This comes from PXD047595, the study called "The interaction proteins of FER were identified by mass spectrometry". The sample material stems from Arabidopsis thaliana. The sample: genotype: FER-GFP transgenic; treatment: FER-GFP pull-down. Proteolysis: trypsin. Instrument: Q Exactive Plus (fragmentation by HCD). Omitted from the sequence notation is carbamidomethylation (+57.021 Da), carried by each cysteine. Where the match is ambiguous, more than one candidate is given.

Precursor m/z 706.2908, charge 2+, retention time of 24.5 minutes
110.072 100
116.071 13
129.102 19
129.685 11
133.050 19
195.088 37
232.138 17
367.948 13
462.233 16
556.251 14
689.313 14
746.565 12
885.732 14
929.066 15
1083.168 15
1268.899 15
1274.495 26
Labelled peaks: 232.138 y2 +GR | 462.233 y4 +TE | 1274.495 y12 | 195.088 b2 +HG | 110.072 H immonium
Top candidate: HGSDSSTYDTEGR
ID confidence: 0.90
PTMs: none | Chemical formula: C55H82N18O26 | Bonds covered: 4 of 12 | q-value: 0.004 | From protein: Probable peroxygenase 3 (PXG3, O22788) | Protein's organism: Arabidopsis thaliana | Precursor neutral mass: 1410.567 Da | Residues whose order the peaks leave open: S3-D9, T10-E11, G12-R13